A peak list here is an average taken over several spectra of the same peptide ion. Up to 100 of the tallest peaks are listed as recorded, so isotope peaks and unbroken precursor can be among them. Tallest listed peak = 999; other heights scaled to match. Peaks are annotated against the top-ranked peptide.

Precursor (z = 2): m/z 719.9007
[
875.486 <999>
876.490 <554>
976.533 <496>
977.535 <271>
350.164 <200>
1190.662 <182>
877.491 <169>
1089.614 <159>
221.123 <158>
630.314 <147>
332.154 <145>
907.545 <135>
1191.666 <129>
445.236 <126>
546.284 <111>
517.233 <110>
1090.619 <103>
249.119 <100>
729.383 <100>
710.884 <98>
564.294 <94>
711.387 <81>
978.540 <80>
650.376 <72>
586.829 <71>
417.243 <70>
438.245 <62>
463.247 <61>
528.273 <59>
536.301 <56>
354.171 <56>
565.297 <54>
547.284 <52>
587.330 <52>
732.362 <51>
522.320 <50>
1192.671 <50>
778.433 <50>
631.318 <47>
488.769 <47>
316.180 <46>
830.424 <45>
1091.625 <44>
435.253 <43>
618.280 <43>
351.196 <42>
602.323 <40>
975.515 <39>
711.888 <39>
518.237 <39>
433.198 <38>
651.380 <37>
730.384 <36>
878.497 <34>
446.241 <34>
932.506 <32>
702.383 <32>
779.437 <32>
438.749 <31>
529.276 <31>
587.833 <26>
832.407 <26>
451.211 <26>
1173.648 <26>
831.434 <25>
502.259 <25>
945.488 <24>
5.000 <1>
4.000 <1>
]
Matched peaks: 522.32 -> y4, 650.38 -> y5, 778.43 -> y6, 875.49 -> y7, 438.25 -> y7²⁺, 976.53 -> y8, 488.77 -> y8²⁺, 1089.61 -> y9, 1190.66 -> y10, 249.12 -> b2, 350.16 -> b3, 463.25 -> b4, 564.29 -> b5, 536.30 -> y9-H2O²⁺, 586.83 -> y10-H2O²⁺, 332.15 -> b3-H2O, 445.24 -> b4-H2O, 546.28 -> b5-H2O, 221.12 -> a2, 435.25 -> a4, 710.88 -> prec-H2O²⁺, 316.18 -> TLT internal, 354.17 -> PQQ internal, 517.23 -> PQQY internal, 630.31 -> PQQYI internal, 729.38 -> PQQYIV internal, 438.75 -> y7²⁺ isotope, 446.24 -> b4-H2O isotope, 518.24 -> PQQY internal isotope, 547.28 -> b5-H2O isotope, 565.30 -> b5 isotope, 587.33 -> y10-H2O²⁺ isotope, 587.83 -> y10-H2O²⁺ 2nd isotope, 631.32 -> PQQYI internal isotope, 651.38 -> y5 isotope, 711.39 -> prec-H2O²⁺ isotope, 711.89 -> prec-H2O²⁺ 2nd isotope, 730.38 -> PQQYIV internal isotope, 779.44 -> y6 isotope, 876.49 -> y7 isotope, 877.49 -> y7 2nd isotope, 878.50 -> y7 3rd isotope, 977.54 -> y8 isotope, 978.54 -> y8 2nd isotope, 1090.62 -> y9 isotope, 1091.63 -> y9 2nd isotope, 1191.67 -> y10 isotope, 1192.67 -> y10 2nd isotope
Interpretation: TFTLTPQQYIVK
ID confidence: near certain, 99%
Mods: none

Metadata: The sample comes from Zea mays. Method used for fragmentation: CID.